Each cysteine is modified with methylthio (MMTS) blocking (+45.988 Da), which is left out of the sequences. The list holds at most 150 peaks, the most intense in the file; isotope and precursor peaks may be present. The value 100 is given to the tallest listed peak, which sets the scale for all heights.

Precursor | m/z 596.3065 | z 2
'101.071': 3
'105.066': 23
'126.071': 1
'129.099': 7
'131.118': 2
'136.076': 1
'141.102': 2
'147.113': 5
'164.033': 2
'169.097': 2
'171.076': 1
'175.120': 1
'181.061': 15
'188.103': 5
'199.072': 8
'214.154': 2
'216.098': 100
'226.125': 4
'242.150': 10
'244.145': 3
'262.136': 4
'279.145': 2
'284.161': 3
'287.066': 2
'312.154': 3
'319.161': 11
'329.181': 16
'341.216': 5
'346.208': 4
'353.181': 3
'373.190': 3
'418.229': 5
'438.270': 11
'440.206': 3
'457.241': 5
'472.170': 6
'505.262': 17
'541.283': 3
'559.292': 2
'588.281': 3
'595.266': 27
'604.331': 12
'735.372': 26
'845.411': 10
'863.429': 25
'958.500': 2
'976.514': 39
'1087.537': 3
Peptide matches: {"SQLQMVSVGN[Deamidated]K": 0.99}
Modified residues: deamidation on N10
Formula: C49H86N14O18S
Precursor mass error: +1.6 ppm
Explained intensity: 69%
Bond coverage: 8 of 10
Measured neutral mass: 1190.598 Da
Order not shown by the fragments: S1-Q2, G9-N10
Fragment ions: 101.071 [Q immonium] | 147.113 [y1] | 188.103 [a2] | 199.072 [b2-NH3] | 214.154 [internal QL-CO] | 216.098 [b2] | 242.150 [internal QL] | 312.154 [b3-NH3] | 319.161 [y3] | 329.181 [b3] | 373.190 [internal LQM] | 418.229 [y4] | 457.241 [b4] | 505.262 [y5] | 588.281 [b5] | 604.331 [y6] | 735.372 [y7] | 845.411 [y8-H2O] | 863.429 [y8] | 958.500 [y9-H2O] | 976.514 [y9] | 1087.537 [y10-NH3]

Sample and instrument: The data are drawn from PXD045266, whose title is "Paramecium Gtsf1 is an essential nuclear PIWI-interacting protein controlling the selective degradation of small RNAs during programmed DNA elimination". The material is from Paramecium triaurelia. Recorded for this sample: strain: 51; material: whole cells; time: about 1.5 h before onset of autogamy; extract: anti-FLAG immunoprecipitation. The enzyme used for digestion was trypsin. Measurements were performed with LTQ Orbitrap Elite as the instrument.